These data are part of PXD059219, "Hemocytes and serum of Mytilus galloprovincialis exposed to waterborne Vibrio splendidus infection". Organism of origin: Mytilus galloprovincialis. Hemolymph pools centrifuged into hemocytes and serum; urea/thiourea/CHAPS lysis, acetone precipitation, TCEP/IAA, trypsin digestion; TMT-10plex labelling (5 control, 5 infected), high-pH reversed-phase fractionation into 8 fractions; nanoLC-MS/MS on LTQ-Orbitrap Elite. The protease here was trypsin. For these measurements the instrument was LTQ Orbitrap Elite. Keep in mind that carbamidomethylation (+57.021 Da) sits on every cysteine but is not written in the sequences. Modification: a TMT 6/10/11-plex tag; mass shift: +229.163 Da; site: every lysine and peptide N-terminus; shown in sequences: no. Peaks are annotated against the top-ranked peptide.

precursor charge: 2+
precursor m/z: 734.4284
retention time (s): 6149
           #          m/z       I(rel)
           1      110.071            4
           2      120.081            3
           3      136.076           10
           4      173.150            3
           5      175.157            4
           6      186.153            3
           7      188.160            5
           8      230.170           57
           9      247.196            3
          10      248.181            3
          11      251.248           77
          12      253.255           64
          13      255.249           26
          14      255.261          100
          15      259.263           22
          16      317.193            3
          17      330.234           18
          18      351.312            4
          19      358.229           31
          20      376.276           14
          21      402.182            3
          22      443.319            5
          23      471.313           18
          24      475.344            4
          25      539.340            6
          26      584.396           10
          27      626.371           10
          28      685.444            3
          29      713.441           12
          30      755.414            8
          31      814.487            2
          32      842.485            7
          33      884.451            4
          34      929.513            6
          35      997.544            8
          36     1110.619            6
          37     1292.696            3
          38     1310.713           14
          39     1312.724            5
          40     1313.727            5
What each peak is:
  376.28 y1
  539.34 y2
  626.37 y3
  755.41 y4
  884.45 y5
  997.54 y6
  1110.62 y7
  358.23 b1
  471.31 b2
  584.40 b3
  713.44 b4
  842.49 b5
  929.51 b6
  330.23 a1
  443.32 a2
  685.44 a4
  814.49 a5
  136.08 immonium Y
  230.17 cleaved tag
Peptide call: QLLEESYK (99%)
Mods: only the fixed ones
Formula: C61[13C]8H112N12[15N]2O20
Calculated mass: 1466.8386 Da
Matched intensity: 39%
Bonds covered: 7 of 7
Protein: Spectrin alpha (MGAL_10B045158, A0A8B6D810)
Residues: 570-577
Protein's organism: Mytilus galloprovincialis
Precursor neutral mass: 1466.842 Da
Residues the ladder does not order: none